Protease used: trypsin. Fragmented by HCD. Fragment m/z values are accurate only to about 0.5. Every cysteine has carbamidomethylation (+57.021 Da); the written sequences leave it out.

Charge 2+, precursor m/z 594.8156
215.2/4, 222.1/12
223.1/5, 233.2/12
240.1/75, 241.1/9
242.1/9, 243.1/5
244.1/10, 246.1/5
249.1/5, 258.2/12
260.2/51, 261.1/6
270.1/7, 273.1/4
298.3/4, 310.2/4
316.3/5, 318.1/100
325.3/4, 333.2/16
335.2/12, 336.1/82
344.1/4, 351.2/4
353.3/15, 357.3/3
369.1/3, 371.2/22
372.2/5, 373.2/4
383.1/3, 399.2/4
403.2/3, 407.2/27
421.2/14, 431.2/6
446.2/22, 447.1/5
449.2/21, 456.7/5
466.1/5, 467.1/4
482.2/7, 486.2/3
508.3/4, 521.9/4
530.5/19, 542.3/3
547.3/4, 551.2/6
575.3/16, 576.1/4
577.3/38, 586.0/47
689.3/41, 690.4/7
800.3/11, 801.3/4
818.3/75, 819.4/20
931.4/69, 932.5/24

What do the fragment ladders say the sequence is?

Neutral mass 1187.617 Da (precursor m/z 594.8156, 2+).

y ladder from the C-terminus, baseline water + proton = 19.018:
y2 246.1: +227.1 = a gap, perhaps A + R, or K/Q + V, or L/I + N
y3 333.2: +87.1 = S
y4 446.2: +113.0 = L/I
y5 575.3: +129.1 = E
y6 689.3: +114.0 = N
y7 818.3: +129.0 = E
y8 931.4: +113.1 = L/I
From: last y ion; to: whole peptide (MH+); difference: 257.2 = a gap, perhaps A + W, or C(+57.02) + P, or E + K/Q, or R + T

With a proton (1.007) as the starting point, the b ladder from the N-terminus reads:
b2 258.2: +257.2 = a gap, perhaps A + W, or C(+57.02) + P, or E + K/Q, or R + T
b3 371.2: +113.0 = L/I

Partial sequence: (257.2 Da)LENELS(227.1 Da). Each L may be isoleucine.

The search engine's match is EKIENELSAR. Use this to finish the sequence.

257.2 Da is EK, whose residues add up to 257.138.
227.1 Da is AR, whose residues add up to 227.138.
Total: 1187.615 Da calculated, 1187.617 Da from the precursor.

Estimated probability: 0.99
Peaks accounted for: 246.1: y2, 333.2: y3, 446.2: y4, 575.3: y5, 689.3: y6, 818.3: y7, 931.4: y8, 530.5: y9++, 258.2: b2, 371.2: b3, 800.3: y7-H2O, 240.1: b2-H2O, 353.3: b3-H2O, 482.2: b4-H2O, 586.0: precursor-H2O++, 372.2: b3 iso1, 447.1: y4 iso1, 576.1: y5 iso1, 690.4: y6 iso1, 819.4: y7 iso1, 932.5: y8 iso1